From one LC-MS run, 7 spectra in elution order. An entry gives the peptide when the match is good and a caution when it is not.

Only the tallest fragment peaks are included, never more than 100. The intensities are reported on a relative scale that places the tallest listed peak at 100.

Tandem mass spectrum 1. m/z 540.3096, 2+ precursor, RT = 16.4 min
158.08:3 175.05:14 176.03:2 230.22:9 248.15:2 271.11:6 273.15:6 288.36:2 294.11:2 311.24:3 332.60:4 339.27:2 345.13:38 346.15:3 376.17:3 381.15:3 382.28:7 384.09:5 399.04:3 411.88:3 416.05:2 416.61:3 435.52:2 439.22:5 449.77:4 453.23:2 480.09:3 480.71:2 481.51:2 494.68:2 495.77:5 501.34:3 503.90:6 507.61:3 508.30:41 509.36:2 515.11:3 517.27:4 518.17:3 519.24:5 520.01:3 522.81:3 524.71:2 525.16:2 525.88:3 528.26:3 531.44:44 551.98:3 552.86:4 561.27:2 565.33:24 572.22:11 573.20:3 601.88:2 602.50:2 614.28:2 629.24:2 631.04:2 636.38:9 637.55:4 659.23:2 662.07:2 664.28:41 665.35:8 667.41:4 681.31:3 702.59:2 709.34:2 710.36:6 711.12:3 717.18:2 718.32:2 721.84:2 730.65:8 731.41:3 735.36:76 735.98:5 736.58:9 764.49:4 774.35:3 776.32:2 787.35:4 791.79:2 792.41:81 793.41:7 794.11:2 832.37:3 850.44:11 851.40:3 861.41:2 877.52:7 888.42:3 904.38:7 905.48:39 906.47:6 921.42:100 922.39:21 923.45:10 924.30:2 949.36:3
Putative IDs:
  [TMT6plex]-DYGVQLR (confident, 99%)
Calculated monoisotopic mass: 1078.5974 Da
Bond coverage: 6 of 6
Precursor neutral mass: 1078.605 Da
Order not shown by the fragments: none
Marked peaks:
m/z 158.08: y1-NH3
m/z 175.05: y1
m/z 271.11: y2-NH3
m/z 345.13: b1
m/z 508.30: b2
m/z 509.36: b2 M+1
m/z 531.44: precursor-H2O++
m/z 565.33: b3
m/z 572.22: y5
m/z 573.20: y5 M+1
m/z 636.38: a4
m/z 664.28: b4
m/z 665.35: b4 M+1
m/z 735.36: y6
m/z 774.35: b5-H2O
m/z 792.41: b5
m/z 793.41: b5 M+1
m/z 888.42: b6-NH3
m/z 905.48: b6
m/z 906.47: b6 M+1

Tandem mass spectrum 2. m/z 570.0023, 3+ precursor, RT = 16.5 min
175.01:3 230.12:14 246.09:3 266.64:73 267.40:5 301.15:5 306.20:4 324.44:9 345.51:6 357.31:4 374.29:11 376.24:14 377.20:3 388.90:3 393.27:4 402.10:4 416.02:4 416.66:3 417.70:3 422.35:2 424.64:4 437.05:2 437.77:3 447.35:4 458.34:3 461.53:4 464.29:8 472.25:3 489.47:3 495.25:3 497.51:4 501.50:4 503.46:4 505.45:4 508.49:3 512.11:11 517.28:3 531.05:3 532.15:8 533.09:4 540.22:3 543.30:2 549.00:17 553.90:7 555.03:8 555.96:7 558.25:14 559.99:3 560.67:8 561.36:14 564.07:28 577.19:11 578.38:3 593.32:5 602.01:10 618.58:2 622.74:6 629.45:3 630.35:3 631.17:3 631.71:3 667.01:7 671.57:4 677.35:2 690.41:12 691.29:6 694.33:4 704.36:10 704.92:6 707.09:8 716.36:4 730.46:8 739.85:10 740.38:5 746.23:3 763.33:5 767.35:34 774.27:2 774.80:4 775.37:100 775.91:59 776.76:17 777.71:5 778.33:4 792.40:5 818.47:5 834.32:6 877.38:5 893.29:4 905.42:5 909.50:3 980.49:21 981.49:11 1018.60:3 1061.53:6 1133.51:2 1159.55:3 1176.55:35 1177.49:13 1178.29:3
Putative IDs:
  [TMT6plex]-AYILQNEDK[TMT6plex]R (confident, 99%)
Calculated monoisotopic mass: 1706.9721 Da
Bond coverage: 8 of 9
Precursor neutral mass: 1706.985 Da
Order not shown by the fragments: N6-E7
Marked peaks:
m/z 175.01: y1
m/z 266.64: y2++
m/z 301.15: b1
m/z 324.44: y3++
m/z 464.29: b2
m/z 564.07: precursor-H2O+++
m/z 577.19: b3
m/z 578.38: b3 M+1
m/z 690.41: b4
m/z 691.29: b4 M+1
m/z 704.36: y9++
m/z 767.35: b9++
m/z 818.47: b5
m/z 1018.60: y6
m/z 1061.53: b7
m/z 1176.55: b8
m/z 1177.49: b8 M+1

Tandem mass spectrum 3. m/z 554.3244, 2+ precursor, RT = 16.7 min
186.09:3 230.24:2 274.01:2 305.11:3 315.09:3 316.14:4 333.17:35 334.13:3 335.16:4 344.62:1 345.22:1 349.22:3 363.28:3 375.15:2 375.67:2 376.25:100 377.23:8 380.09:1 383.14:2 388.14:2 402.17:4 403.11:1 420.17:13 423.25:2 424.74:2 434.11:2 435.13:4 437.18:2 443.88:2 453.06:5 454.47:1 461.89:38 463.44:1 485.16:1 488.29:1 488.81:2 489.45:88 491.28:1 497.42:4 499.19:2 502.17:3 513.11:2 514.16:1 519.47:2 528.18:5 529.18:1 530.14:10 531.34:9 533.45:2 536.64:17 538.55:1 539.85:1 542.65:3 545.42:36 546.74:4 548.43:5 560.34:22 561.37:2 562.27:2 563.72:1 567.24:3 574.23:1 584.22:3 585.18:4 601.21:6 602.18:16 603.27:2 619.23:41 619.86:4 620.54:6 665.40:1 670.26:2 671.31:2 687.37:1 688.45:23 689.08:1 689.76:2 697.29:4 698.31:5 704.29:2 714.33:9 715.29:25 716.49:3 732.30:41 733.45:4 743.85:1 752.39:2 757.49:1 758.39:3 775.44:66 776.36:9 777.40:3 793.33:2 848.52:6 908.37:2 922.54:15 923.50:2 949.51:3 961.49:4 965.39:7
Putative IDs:
  NAFSQALK[TMT6plex] (confident, 99%)
Calculated monoisotopic mass: 1106.6287 Da
Bond coverage: 6 of 7
Precursor neutral mass: 1106.634 Da
Order not shown by the fragments: N1-A2
Marked peaks:
m/z 186.09: b2
m/z 305.11: a3
m/z 315.09: b3-H2O
m/z 316.14: b3-NH3
m/z 333.17: b3
m/z 376.25: y1
m/z 377.23: y1 M+1
m/z 402.17: b4-H2O
m/z 420.17: b4
m/z 461.89: y6++
m/z 489.45: y2
m/z 530.14: b5-H2O
m/z 545.42: precursor-H2O++
m/z 560.34: y3
m/z 561.37: y3 M+1
m/z 601.21: b6-H2O
m/z 602.18: b6-NH3
m/z 603.27: b6-NH3 M+1
m/z 619.23: b6
m/z 688.45: y4
m/z 714.33: b7-H2O
m/z 715.29: b7-NH3
m/z 716.49: b7-NH3 M+1
m/z 732.30: b7
m/z 733.45: b7 M+1
m/z 758.39: y5-NH3
m/z 775.44: y5
m/z 776.36: y5 M+1
m/z 922.54: y6
m/z 923.50: y6 M+1

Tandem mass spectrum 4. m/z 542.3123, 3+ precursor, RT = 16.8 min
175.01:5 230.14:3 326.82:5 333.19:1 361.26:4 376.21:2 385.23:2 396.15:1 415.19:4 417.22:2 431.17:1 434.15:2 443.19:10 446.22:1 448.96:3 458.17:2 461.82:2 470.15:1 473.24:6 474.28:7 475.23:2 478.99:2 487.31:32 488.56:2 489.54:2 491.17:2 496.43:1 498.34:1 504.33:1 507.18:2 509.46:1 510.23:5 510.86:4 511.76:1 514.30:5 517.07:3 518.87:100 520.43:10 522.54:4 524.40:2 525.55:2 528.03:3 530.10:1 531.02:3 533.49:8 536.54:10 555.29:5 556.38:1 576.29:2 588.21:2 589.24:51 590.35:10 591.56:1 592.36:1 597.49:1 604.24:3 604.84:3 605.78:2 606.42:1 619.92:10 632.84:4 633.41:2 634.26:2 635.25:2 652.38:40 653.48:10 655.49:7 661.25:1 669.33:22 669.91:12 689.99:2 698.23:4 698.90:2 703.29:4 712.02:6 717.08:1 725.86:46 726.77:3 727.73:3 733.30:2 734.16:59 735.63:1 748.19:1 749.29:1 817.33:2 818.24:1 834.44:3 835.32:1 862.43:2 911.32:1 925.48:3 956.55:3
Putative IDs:
  [TMT6plex]-MIDNNRPPAVLR (confident, 99%)
Calculated monoisotopic mass: 1623.9082 Da
Bond coverage: 10 of 11
Precursor neutral mass: 1623.915 Da
Order not shown by the fragments: P8-A9
Marked peaks:
m/z 175.01: y1
m/z 326.82: y6++
m/z 361.26: b1
m/z 461.82: y8++
m/z 474.28: b2
m/z 475.23: b2 M+1
m/z 487.31: b6++
m/z 518.87: y9++
m/z 536.54: precursor-H2O+++
m/z 555.29: y5
m/z 556.38: y5 M+1
m/z 589.24: b3
m/z 590.35: b3 M+1
m/z 619.92: b9++
m/z 632.84: y11++
m/z 652.38: y6
m/z 653.48: y6 M+1
m/z 669.33: b10++
m/z 703.29: b4
m/z 725.86: b11++
m/z 817.33: b5
m/z 818.24: b5 M+1

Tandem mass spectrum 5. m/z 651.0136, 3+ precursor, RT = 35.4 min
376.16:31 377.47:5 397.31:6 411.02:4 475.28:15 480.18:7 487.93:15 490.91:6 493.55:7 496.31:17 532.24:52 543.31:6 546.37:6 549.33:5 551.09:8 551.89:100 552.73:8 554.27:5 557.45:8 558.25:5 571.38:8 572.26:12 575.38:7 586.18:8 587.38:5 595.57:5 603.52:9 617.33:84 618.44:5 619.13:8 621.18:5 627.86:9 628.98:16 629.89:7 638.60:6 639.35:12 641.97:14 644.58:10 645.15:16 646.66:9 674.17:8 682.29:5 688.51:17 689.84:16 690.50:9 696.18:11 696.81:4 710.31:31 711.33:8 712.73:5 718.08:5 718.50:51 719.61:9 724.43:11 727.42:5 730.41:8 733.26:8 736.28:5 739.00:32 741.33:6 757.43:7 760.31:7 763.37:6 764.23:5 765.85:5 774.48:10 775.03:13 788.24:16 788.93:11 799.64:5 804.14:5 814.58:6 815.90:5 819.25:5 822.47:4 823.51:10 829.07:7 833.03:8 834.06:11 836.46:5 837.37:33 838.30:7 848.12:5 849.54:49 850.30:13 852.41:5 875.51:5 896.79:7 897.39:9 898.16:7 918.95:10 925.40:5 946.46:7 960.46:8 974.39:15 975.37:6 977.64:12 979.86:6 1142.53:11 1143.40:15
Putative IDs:
  [TMT6plex]-NMNTFHQMWGVK[TMT6plex] (confident, 99%)
Calculated monoisotopic mass: 1950.0010 Da
Bond coverage: 7 of 11
Precursor neutral mass: 1950.019 Da
Order not shown by the fragments: N1-T4, G10-V11
Marked peaks:
m/z 376.16: y1
m/z 475.28: y2 or b2
m/z 487.93: b6++
m/z 532.24: y3
m/z 551.89: b7++
m/z 572.26: b3-NH3
m/z 617.33: b8++
m/z 645.15: precursor-H2O+++
m/z 690.50: b4
m/z 710.31: b9++
m/z 718.50: y4
m/z 719.61: y4 M+1
m/z 739.00: y10++ or b10++
m/z 788.24: b11++
m/z 837.37: b5
m/z 838.30: b5 M+1
m/z 849.54: y5
m/z 974.39: b6
m/z 975.37: b6 M+1
m/z 977.64: y6

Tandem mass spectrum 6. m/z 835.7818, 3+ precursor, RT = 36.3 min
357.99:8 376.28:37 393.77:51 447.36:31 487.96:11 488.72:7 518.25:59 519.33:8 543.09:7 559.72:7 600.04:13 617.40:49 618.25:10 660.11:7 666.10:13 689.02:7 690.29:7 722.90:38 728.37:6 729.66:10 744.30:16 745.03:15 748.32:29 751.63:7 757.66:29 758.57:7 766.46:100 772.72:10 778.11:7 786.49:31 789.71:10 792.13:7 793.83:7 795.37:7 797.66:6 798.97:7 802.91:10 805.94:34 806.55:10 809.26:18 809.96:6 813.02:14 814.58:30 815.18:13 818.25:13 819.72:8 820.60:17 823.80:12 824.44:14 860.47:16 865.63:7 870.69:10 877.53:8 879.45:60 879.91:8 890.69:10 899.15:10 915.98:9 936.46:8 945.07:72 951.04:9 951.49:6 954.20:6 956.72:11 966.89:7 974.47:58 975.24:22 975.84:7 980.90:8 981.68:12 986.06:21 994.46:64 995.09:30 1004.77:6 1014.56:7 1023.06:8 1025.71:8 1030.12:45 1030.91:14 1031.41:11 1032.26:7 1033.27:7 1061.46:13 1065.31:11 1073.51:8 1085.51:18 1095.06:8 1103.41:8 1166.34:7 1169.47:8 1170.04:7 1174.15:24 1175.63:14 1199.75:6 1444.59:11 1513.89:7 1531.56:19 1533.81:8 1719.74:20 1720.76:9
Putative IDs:
  [TMT6plex]-RATIDGLENMNSPEMVAAK[TMT6plex] (confident, 99%)
Calculated monoisotopic mass: 2504.3133 Da
Bond coverage: 12 of 18
Precursor neutral mass: 2504.324 Da
Order not shown by the fragments: R1-D5, G6-E8
Marked peaks:
m/z 376.28: y1
m/z 393.77: b5++
m/z 447.36: y2
m/z 487.96: y7++
m/z 518.25: y3
m/z 519.33: y3 M+1
m/z 617.40: y4
m/z 618.25: y4 M+1
m/z 666.10: b10++
m/z 722.90: b11++
m/z 748.32: y5
m/z 766.46: b12++
m/z 786.49: b5
m/z 805.94: b13-H2O++
m/z 815.18: b13++
m/z 860.47: y14++ or y6-NH3
m/z 877.53: y6
m/z 879.45: b14++
m/z 945.07: b15++
m/z 974.47: y7
m/z 994.46: b16++
m/z 1030.12: b17++
m/z 1061.46: y8
m/z 1065.31: b18++
m/z 1085.51: b8
m/z 1175.63: y9
m/z 1199.75: b9
m/z 1444.59: b11
m/z 1531.56: b12
m/z 1719.74: y14
m/z 1720.76: y14 M+1

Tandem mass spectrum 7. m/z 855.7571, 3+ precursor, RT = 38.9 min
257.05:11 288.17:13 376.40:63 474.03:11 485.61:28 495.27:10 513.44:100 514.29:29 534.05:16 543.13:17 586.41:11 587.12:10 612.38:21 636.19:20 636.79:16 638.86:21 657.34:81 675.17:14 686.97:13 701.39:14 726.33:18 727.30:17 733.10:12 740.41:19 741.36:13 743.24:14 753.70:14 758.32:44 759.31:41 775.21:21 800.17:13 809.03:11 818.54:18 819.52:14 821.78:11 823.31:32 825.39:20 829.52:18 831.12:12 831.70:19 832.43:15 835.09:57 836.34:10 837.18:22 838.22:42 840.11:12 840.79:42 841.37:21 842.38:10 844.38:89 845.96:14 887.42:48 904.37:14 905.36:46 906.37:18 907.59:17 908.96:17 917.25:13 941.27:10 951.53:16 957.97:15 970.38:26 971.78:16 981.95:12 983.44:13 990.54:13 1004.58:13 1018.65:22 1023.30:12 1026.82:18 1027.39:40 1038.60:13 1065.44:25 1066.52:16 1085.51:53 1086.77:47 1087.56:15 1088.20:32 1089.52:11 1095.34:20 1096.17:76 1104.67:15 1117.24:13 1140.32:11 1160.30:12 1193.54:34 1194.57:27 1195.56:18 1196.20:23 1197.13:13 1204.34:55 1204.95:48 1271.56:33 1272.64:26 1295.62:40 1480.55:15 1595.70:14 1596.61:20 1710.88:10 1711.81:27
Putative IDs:
  [TMT6plex]-QN[Deamidated]LATFC[Carbamidomethyl]QTWDDENVHK[TMT6plex] (likely, 65%)
  [TMT6plex]-Q[Deamidated]NLATFC[Carbamidomethyl]QTWDDENVHK[TMT6plex] (unlikely, 35%)
Too few site-determining ions to place the modification firmly.
Precursor neutral mass: 2564.249 Da
Marked peaks, taking the likeliest candidate:
m/z 376.40: y1
m/z 495.27: y2-H2O
m/z 513.44: y2
m/z 514.29: y2 M+1
m/z 586.41: b3
m/z 612.38: y3
m/z 636.19: y8++
m/z 638.86: b9-H2O++
m/z 657.34: b4
m/z 686.97: y9++
m/z 726.33: y4
m/z 740.41: b5-H2O
m/z 758.32: b5
m/z 831.12: y11++
m/z 887.42: b6-H2O
m/z 904.37: y12++
m/z 905.36: b6
m/z 906.37: b6 M+1
m/z 970.38: y6
m/z 990.54: y14++
m/z 1027.39: b15++
m/z 1065.44: b7
m/z 1066.52: b7 M+1
m/z 1085.51: y7
m/z 1104.67: y16++
m/z 1193.54: b8
m/z 1194.57: b8 M+1
m/z 1271.56: y8
m/z 1272.64: y8 M+1
m/z 1595.70: b11

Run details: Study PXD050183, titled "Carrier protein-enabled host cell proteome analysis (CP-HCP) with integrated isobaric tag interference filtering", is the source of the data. Taxonomy: Escherichia coli. The sample: strain: DH5-alpha; material: cell lysate digest; medium: LB broth. Proteins were digested with trypsin. Mass spectrometer: Orbitrap Fusion. Fragmentation method: CID. Fragments were measured at unit resolution, so match them within 0.5 m/z.